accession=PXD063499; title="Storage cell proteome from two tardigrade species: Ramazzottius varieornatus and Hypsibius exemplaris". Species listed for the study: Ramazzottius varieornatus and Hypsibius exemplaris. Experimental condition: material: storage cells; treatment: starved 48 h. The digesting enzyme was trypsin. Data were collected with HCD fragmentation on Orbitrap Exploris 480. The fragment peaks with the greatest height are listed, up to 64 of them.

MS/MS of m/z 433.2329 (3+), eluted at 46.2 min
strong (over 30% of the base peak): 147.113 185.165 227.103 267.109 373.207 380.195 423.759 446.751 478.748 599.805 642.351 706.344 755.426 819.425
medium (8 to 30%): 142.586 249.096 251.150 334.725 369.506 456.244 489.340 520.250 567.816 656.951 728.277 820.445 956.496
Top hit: VLEHLSVM[Oxidation]PEK
Posterior probability: 99%
PTMs: oxidation on M8
Chemical formula: C57H96N14O18S
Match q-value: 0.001
From protein: Glycine--tRNA ligase (BV898_10726, A0A1W0WIQ1)
Protein positions: 517-527
Taxon: Hypsibius exemplaris
Order not shown by the fragments: L2-E3, S6-V7, P9-E10
Identified fragments: 478.748 = y8^2 | 373.207 = y3 | 380.195 = LEH internal | 706.344 = y6 | 185.165 = a2 | 147.113 = y1 | 267.109 = EH internal | 819.425 = y7 | 755.426 = y7-64 | 599.805 = y10^2 | 642.351 = y6-64 | 227.103 = PE internal | 446.751 = y8-64^2 | 249.096 = EH-18 internal | 251.150 = HL internal | 956.496 = y8 | 520.250 = y4 | 456.244 = y4-64